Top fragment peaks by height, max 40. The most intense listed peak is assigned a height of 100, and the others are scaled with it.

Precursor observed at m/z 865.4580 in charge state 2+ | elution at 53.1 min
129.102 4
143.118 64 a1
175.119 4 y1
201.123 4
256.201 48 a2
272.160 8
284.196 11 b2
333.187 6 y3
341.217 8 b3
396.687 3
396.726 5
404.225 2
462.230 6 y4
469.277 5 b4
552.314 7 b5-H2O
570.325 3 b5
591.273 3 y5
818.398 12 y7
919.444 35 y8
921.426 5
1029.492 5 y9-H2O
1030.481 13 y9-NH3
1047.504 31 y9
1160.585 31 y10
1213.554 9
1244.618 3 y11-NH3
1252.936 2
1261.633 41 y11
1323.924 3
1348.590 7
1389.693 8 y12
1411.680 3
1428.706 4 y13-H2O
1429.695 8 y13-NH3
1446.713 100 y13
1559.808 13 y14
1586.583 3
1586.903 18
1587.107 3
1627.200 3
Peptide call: [+57.0215]-ILGQTLQTNLEETGR, 0.75
Neutral mass: 1728.901 Da

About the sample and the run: Taxonomy: Schistosoma mansoni. The protease here was trypsin. Acquired on Q Exactive HF.